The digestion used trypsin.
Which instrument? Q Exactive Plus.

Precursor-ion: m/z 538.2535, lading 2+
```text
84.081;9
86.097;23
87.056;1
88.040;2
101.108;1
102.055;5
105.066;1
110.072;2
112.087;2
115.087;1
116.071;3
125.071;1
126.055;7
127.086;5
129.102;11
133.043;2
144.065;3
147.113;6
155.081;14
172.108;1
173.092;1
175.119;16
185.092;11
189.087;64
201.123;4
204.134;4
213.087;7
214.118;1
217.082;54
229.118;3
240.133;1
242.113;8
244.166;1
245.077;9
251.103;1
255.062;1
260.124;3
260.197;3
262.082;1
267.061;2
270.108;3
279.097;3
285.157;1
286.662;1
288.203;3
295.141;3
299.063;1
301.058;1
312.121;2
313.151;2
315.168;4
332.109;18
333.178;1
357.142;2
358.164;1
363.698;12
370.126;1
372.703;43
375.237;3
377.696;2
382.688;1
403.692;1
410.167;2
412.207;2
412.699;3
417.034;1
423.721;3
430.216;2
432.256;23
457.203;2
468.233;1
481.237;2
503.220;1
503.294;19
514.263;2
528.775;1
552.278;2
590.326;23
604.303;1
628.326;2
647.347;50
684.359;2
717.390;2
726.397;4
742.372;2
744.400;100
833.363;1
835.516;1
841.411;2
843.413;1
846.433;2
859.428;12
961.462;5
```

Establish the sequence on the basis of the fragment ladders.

Since the precursor at m/z 538.2535 has charge 2+, its neutral mass is 1074.492 Da.

Beginning at water plus a proton (19.018), read the y ions from the C-terminus:
y1 175.119: +156.101 = R
y2 288.203: +113.084 = L/I
y3 375.237: +87.034 = S
y4 432.256: +57.019 = G
y5 503.294: +71.038 = A
y6 590.326: +87.032 = S
y7 647.347: +57.021 = G
y8 744.400: +97.053 = P
y9 859.428: +115.028 = D
Difference between MH+ and the last y ion: 216.07 = maybe D + T, or E + S; order not shown

b ions: N-terminus first, starting mass one proton (1.007):
b2 217.082: +216.075 = maybe D + T, or E + S; order not shown
b3 332.109: +115.027 = D

What the steps support is [216.075]DPGSAGSLR; they leave the rest open. Mass does not tell L from I, so L stands for either.

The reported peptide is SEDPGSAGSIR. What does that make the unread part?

- SE: calculated 216.075, observed 216.075
Calculated mass 1074.494 Da; observed 1074.492 Da.

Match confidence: 99%
Assignments:
immonium L/I: 86.10
immonium D: 88.04
immonium E: 102.06
immonium R-17: 112.09
PG-28 internal: 127.09
PG internal: 155.08
y1: 175.12
DP-28 internal: 185.09
a2: 189.09
SI internal: 201.12
DP internal: 213.09
b2: 217.08
PGS internal: 242.11
ED internal: 245.08
DPG internal: 270.11
y6-18^2+: 286.66
y2: 288.20
PGSA internal: 313.15
y7-18^2+: 315.17
b3: 332.11
DPGS internal: 357.14
y8-18^2+: 363.70
y8^2+: 372.70
y3: 375.24
y9^2+: 430.22
y4: 432.26
PGSAGS internal: 457.20
y5: 503.29
y6: 590.33
y7: 647.35
y8: 744.40
y9-18: 841.41
y9: 859.43